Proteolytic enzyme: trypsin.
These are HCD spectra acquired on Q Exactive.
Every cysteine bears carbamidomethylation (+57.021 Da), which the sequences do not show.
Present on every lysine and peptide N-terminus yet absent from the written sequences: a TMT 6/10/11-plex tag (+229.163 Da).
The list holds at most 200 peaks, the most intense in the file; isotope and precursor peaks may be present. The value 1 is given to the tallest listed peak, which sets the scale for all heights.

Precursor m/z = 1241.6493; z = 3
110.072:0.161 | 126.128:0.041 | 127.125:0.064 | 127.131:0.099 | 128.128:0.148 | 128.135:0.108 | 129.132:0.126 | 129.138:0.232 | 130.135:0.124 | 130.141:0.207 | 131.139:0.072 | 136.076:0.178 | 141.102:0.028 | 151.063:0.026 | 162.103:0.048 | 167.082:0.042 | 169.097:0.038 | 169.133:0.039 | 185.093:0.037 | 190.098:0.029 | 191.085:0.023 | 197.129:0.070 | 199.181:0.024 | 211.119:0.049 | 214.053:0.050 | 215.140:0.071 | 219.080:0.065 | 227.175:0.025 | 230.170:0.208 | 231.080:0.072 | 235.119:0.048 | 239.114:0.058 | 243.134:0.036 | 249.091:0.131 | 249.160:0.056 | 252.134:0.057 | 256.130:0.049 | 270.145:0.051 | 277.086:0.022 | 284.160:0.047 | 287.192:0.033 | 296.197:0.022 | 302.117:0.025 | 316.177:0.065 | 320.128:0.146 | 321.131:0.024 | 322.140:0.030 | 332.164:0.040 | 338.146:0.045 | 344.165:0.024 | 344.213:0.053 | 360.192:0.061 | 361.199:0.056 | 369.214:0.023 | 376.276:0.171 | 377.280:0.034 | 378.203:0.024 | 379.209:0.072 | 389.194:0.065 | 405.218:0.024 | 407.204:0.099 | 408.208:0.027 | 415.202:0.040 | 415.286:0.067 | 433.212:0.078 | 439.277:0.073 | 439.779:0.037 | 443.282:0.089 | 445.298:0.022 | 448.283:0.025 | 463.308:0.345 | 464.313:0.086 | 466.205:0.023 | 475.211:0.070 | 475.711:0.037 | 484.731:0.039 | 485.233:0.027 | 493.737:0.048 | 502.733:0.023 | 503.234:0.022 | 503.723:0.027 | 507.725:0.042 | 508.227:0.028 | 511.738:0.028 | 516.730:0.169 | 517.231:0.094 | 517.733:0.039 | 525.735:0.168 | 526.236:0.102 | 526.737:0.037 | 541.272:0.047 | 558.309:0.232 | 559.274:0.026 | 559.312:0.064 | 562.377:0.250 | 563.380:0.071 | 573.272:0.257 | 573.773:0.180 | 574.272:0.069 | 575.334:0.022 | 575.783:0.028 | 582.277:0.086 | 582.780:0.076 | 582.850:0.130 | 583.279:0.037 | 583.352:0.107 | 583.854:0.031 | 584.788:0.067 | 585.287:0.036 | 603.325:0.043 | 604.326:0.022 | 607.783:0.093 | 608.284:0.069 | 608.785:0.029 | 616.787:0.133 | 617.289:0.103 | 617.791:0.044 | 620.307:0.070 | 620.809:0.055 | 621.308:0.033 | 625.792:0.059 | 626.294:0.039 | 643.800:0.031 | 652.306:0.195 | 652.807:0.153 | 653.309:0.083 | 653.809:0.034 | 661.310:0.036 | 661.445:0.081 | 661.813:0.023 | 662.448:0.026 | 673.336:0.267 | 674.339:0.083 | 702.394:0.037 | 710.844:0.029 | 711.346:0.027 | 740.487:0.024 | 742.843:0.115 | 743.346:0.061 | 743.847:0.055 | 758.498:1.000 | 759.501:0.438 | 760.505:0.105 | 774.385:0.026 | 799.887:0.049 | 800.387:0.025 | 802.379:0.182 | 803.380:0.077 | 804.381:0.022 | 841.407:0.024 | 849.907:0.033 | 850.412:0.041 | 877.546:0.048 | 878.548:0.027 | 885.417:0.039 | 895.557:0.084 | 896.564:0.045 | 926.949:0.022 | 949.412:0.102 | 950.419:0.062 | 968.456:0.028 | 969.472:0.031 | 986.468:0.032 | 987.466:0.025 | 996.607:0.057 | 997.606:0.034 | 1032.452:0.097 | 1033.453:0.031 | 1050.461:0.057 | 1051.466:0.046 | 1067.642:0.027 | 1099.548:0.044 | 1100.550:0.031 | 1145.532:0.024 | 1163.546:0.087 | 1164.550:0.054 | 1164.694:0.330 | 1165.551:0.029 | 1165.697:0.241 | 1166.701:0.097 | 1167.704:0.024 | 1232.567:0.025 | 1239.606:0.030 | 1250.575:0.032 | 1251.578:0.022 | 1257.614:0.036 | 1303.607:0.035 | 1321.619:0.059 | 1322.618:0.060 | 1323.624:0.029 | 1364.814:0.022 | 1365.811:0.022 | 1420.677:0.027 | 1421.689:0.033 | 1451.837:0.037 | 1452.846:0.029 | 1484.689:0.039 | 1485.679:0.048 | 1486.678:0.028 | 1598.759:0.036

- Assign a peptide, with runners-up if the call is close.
  GGVDDEM(ox)TLSAYITM(ox)ALLESSLPATHPVVSK, 99%

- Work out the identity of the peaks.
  {"758.498": "y5", "759.501": "y5 isotope", "463.308": "y2", "1164.694": "y9", "673.336": "b5", "562.377": "y3", "1165.697": "y9 isotope", "558.309": "b4", "129.138": "reporter", "230.170": "whole tag", "130.141": "reporter", "802.379": "b6", "136.076": "immonium Y", "376.276": "y1", "110.072": "immonium H", "128.128": "reporter", "320.128": "int TM(ox)A", "249.091": "int M(ox)T", "582.850": "y9++", "129.132": "reporter", "130.135": "reporter", "128.135": "reporter", "583.352": "y9++ isotope", "760.505": "y5 2nd isotope", "949.412": "b7", "407.204": "int PATH", "127.131": "reporter", "1032.452": "b8-H2O", "1166.701": "y9 2nd isotope", "443.282": "b3", "1163.546": "b9", "464.313": "y2 isotope", "895.557": "y6", "674.339": "b5 isotope", "661.445": "y4", "433.212": "int ITM(ox)A", "803.380": "b6 isotope", "439.277": "y6-H2O++", "131.139": "reporter", "231.080": "int M(ox)T-H2O", "215.140": "int TL", "563.380": "y3 isotope", "197.129": "int PV", "415.286": "a3", "219.080": "int M(ox)A", "127.125": "reporter", "559.312": "b4 isotope", "950.419": "b7 isotope", "360.192": "int YIT-H2O", "1322.618": "b11 isotope", "1321.619": "b11", "239.114": "int TH", "996.607": "y7", "1050.461": "b8", "252.134": "int PAT-H2O", "1164.550": "b9 isotope", "344.213": "b2", "270.145": "int PAT", "211.119": "int TH-CO", "235.119": "int HP", "877.546": "y6-H2O", "1051.466": "b8 isotope", "896.564": "y6 isotope", "1099.548": "b9-CH4SO", "603.325": "int PATHPV", "126.128": "reporter", "332.164": "int M(ox)AL", "169.133": "int PV-CO", "885.417": "b7-CH4SO", "1484.689": "b12", "169.097": "int PA", "439.779": "y6-H2O++ isotope", "1451.837": "y12", "243.134": "int LE", "1257.614": "b11-CH4SO", "1303.607": "b11-H2O", "377.280": "y1 isotope", "997.606": "y7 isotope", "287.192": "b1", "1421.689": "b12-CH4SO isotope", "986.468": "b8-CH4SO", "1250.575": "b10", "1033.453": "b8-H2O isotope", "583.854": "y9++ 2nd isotope", "1100.550": "b9-CH4SO isotope", "322.140": "int SAY", "1165.551": "b9 2nd isotope", "1452.846": "y12 isotope", "1323.624": "b11 2nd isotope", "141.102": "int PA-CO", "1067.642": "y8", "408.208": "int PATH isotope", "878.548": "y6-H2O isotope", "1420.677": "b12-CH4SO", "662.448": "y4 isotope", "774.385": "a6", "302.117": "int TM(ox)A-H2O", "987.466": "b8-CH4SO isotope", "227.175": "int LL", "1232.567": "b10-H2O", "448.283": "y6++", "740.487": "y5-H2O", "1167.704": "y9 3rd isotope", "1145.532": "b9-H2O", "378.203": "int YIT", "321.131": "int TM(ox)A isotope", "199.181": "int LL-CO", "191.085": "int M(ox)A-CO", "369.214": "int SLPA", "604.326": "int PATHPV isotope", "1251.578": "b10 isotope", "1365.811": "y11 isotope", "277.086": "int EM(ox)", "1364.814": "y11", "804.381": "b6 2nd isotope", "445.298": "y2-H2O", "296.197": "int PVV"}

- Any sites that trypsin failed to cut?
  Missed cleavages: none.